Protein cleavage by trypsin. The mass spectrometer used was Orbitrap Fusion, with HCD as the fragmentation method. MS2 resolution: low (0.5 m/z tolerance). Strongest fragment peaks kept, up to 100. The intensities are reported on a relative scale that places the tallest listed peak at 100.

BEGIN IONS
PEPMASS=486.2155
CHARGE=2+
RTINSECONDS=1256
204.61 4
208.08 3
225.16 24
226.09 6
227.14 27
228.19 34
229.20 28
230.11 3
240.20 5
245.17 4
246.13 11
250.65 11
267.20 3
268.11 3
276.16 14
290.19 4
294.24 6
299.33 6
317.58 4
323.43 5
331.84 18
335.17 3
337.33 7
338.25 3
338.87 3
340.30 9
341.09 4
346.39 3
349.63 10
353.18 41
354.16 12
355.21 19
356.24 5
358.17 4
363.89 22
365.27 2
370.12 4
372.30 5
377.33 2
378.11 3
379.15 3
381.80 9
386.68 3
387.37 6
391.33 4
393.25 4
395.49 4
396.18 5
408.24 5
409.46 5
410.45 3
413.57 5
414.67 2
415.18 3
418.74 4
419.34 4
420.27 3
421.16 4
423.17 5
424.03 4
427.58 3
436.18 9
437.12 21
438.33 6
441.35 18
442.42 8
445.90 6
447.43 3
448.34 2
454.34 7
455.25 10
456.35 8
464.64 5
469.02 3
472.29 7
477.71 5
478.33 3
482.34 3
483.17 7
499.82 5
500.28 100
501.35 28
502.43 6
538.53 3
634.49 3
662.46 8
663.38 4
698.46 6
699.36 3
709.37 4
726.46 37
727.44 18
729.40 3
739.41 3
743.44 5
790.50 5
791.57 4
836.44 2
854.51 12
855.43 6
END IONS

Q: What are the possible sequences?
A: SHQM(+15.99)PEQV (firm)

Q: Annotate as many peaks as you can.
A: b2+ (225.16) | y2-H2O+ (228.19) | y2+ (246.13) | b4++ (250.65) | b3-H2O+ (335.17) | b3+ (353.18) | b3+ M+1 (354.16) | b6++ (363.89) | y4-H2O+ (454.34) | y4-NH3+ (455.25) | b4+ (500.28) | b4+ M+1 (501.35) | b6-NH3+ (709.37) | b6+ (726.46) | b6+ M+1 (727.44) | y6-H2O+ (729.40) | b7-H2O+ (836.44) | b7+ (854.51) | b7+ M+1 (855.43)

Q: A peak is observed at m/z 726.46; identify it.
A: At m/z 726.46: b6+, corresponding to the first 6 residues (SHQMPE), charge 1+.

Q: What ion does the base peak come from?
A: The m/z 500.28 peak is b4+, meaning the first 4 residues (SHQM), charge 1+.

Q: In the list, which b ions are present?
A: b2, b3, b4, b6 and b7.

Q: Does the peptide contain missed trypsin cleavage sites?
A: It has none.